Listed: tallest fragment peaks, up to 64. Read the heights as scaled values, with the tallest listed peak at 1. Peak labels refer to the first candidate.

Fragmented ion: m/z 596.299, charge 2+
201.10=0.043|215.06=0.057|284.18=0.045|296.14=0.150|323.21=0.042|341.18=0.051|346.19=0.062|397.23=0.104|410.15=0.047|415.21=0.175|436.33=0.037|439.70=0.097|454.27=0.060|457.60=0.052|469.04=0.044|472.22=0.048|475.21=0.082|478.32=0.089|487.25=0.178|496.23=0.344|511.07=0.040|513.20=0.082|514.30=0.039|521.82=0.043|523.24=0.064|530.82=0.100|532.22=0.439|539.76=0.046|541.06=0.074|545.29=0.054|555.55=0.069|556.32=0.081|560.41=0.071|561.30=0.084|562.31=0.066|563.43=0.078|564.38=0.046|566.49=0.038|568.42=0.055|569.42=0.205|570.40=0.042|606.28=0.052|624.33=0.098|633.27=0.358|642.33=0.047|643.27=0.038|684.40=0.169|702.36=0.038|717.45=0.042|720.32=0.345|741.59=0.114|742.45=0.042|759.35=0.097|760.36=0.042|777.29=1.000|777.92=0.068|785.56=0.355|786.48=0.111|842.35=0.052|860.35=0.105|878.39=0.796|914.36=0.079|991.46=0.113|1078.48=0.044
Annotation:
- 346.19: y(3)+
- 475.21: y(4)+
- 532.22: y(5)+
- 633.27: y(6)+
- 720.32: y(7)+
- 777.29: y(8)+
- 878.39: y(9)+
- 439.70: y(9)++
- 991.46: y(10)+
- 496.23: y(10)++
- 1078.48: y(11)+
- 539.76: y(11)++
- 201.10: b(2)+
- 415.21: b(4)+
- 472.22: b(5)+
- 717.45: b(8)+
- 215.06: y(2)-NH3+
- 702.36: y(7)-H2O+
- 759.35: y(8)-H2O+
- 860.35: y(9)-H2O+
- 487.25: y(10)-H2O++
- 530.82: y(11)-H2O++
- 296.14: b(3)-H2O+
- 397.23: b(4)-H2O+
- 454.27: b(5)-H2O+
- 642.33: b(7)-H2O+
Best match: LSITGSTGENGR, very high, 99%
PTMs: none
Elemental formula: C47H82N16O20
Bonds covered: 9 of 11

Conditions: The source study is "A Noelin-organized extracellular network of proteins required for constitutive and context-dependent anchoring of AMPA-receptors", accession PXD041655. Species in the dataset: Mus musculus and Rattus norvegicus. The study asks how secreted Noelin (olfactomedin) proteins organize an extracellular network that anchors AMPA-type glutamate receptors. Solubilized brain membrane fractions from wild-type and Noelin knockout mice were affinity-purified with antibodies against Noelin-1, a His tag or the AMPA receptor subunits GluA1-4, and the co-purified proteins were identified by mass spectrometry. The peptides result from digestion with trypsin. Spectra were acquired by CID fragmentation. Fragment tolerance: 0.5 m/z.